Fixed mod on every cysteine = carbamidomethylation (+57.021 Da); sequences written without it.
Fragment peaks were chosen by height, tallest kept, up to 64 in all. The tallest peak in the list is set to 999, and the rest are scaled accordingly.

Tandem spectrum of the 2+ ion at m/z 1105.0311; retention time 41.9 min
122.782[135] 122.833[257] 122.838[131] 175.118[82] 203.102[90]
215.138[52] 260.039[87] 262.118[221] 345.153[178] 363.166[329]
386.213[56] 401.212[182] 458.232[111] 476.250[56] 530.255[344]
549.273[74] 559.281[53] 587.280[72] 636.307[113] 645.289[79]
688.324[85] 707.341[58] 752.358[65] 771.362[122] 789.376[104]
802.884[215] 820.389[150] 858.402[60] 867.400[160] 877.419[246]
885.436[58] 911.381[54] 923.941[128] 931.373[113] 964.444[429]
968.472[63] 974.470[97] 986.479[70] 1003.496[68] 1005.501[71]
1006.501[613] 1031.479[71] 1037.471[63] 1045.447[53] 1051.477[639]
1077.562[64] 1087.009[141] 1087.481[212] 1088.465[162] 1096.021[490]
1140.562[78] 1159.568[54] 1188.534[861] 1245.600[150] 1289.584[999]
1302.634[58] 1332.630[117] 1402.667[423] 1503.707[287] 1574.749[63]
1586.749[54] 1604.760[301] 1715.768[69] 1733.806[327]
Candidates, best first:
1) FNTIETTLTHSSGP(ox)ASYGGPR (prob. 90%)
Modified residues: oxidation on P14
Elemental formula: C95H145N27O34
Calculated mass: 2208.0447 Da
Error: +1.3 ppm
Share of listed intensity explained: 72%
Observed mass: 2208.048 Da
Order not shown by the fragments: G18-P20
Marked peaks: y1+ = 175.118, TT internal = 203.102, TI internal = 215.138, b2+ = 262.118, b3-H2O+ = 345.153, b3+ = 363.166, y4+ = 386.213, b4-H2O+ = 458.232, b4+ = 476.250, y5+ = 549.273, b5-H2O+ = 587.280, y6+ = 636.307, y13++ = 645.289, b6-H2O+ = 688.324, y7+ = 707.341, y15++ = 752.358, b7-H2O+ = 789.376, y16++ = 802.884, y8+ = 820.389, y17-H2O++ = 858.402, y17++ = 867.400, y9+ = 877.419, y18++ = 923.941, y10+ = 964.444, y19++ = 974.470, b9-H2O+ = 1003.496, y20++ = 1031.479, y11+ = 1051.477, precursor-H2O++ = 1096.021, b10-H2O+ = 1140.562, y12+ = 1188.534, b11+ = 1245.600, y13+ = 1289.584, b12+ = 1332.630, y14+ = 1402.667, y15+ = 1503.707, y16-H2O+ = 1586.749, y16+ = 1604.760, y17-H2O+ = 1715.768, y17+ = 1733.806

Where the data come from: The proteins underwent trypsin digestion. Fragmentation: HCD; instrument: Orbitrap Exploris 480.